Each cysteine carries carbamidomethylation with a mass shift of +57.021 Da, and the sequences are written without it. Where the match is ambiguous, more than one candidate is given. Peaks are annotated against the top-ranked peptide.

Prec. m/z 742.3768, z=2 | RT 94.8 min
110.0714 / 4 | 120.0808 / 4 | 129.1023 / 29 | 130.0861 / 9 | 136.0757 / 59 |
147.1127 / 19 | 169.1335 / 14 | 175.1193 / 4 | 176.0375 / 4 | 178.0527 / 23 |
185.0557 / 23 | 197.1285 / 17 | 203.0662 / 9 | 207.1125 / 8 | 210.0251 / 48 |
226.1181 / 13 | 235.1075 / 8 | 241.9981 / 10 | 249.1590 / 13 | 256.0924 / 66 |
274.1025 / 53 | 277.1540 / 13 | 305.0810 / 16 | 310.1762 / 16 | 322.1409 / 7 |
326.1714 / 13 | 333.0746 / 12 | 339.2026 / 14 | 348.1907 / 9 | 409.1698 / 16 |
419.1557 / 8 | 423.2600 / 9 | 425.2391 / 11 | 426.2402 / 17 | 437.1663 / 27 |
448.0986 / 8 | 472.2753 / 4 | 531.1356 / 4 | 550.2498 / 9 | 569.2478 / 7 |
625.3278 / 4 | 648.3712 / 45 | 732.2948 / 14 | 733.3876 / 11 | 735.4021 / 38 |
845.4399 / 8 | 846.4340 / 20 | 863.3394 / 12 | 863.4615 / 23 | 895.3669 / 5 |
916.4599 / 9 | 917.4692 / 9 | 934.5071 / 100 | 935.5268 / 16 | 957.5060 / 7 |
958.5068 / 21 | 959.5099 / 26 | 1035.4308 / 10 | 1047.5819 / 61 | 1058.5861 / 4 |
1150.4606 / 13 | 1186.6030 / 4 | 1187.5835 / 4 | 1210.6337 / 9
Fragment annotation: y1 +K (147.1127) | y2 +Y (310.1762) | y3 +L (423.2600) | y5 +PQ (648.3712) | y6 +S (735.4021) | y7 +Q (863.4615) | y8 +A (934.5071) | y9 +L (1047.5819) | b2 +DS (203.0662) | b3 +A (274.1025) | b4 +Y (437.1663) | b5 +L (550.2498) | y1-H2O (129.1023) | y1-NH3 (130.0861) | y7-NH3 (846.4340) | y8-NH3 (917.4692) | b2-H2O (185.0557) | b3-H2O (256.0924) | b4-H2O (419.1557) | a4 (409.1698) | internal-AY-CO (207.1125) | internal-PQ (226.1181) | internal-AY (235.1075) | internal-YL-CO (249.1590) | internal-YL (277.1540) | internal-SAY (322.1409) | internal-PQL (339.2026) | internal-AYL (348.1907) | imm. Y (136.0757)
Suggested sequence: DSAYLAQSPQLYK (very strong)
Formula: C67H102N16O22
Calculated monoisotopic mass: 1482.7355 Da
Mass error: +2.4 ppm
Explained intensity: 65%
Cleavages seen: 10 of 12
From protein: Aspartate--tRNA ligase, cytoplasmic (AspRS, Q9XYM1)
Species: Drosophila melanogaster
Observed mass: 1482.739 Da

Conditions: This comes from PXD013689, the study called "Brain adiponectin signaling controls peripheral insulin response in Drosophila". Source organism: Drosophila melanogaster. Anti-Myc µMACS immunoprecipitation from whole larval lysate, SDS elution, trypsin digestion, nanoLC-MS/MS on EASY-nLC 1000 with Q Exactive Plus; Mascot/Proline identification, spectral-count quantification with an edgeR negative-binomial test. The sample: material: whole larvae lysate; extract: anti-Myc immunoprecipitation. Enzymatic digestion was performed using trypsin.